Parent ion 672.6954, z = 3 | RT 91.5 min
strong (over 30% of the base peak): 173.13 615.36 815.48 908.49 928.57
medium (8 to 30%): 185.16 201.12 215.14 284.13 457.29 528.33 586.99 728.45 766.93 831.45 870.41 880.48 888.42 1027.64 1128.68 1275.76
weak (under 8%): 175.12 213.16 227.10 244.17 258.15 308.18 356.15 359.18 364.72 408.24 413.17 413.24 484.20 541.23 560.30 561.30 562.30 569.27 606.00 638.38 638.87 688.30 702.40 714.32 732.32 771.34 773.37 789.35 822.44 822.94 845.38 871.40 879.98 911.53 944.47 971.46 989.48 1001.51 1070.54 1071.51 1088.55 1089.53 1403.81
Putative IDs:
1. SLGPEEQFTVLSLSAGRPK | 0.99
Chemical formula: C89H146N24O29; Theoretical neutral mass: 2015.0688 Da; Intensity explained: 88%; Backbone bonds with an ion: 15 of 18; Protein: Major vault protein (MVP, Q14764); Position in protein: 488-506; Protein's organism: Homo sapiens; Termini: one end was not made by the enzyme
Annotated peaks: 244.17 is y2, 457.29 is y4, 528.33 is y5, 615.36 is y6, 308.18 is y6++, 728.45 is y7, 364.72 is y7++, 815.48 is y8, 408.24 is y8++, 928.57 is y9, 1027.64 is y10, 1128.68 is y11, 1275.76 is y12, 638.38 is y12++, 1403.81 is y13, 702.40 is y13++, 766.93 is y14++, 831.45 is y15++, 879.98 is y16++, 586.99 is y16+++, 908.49 is y17++, 606.00 is y17+++, 201.12 is b2, 258.15 is b3, 888.42 is b8, 989.48 is b9, 1088.55 is b10, 911.53 is y9-NH3, 822.44 is y15-H2O++, 822.94 is y15-NH3++, 870.41 is b8-H2O, 871.40 is b8-NH3, 971.46 is b9-H2O, 1070.54 is b10-H2O, 1071.51 is b10-NH3, 173.13 is a2, 185.16 is int. VL-CO, 213.16 is int. VL, 227.10 is int. PE, 284.13 is int. GPE, 356.15 is int. PEE, 413.17 is int. GPEE, 484.20 is int. PEEQ, 732.32 is int. PEEQFT, 880.48 is y16++ isotope

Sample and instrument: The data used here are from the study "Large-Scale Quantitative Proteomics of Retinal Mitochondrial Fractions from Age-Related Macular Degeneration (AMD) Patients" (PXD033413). Origin (species): Homo sapiens. Conditions of this sample: material: retinal pigment epithelium, organelle-enriched fraction; clinical group: early AMD (Minnesota Grading System stage 2). enzyme=trypsin. Measurements were performed with Orbitrap Fusion Lumos as the instrument.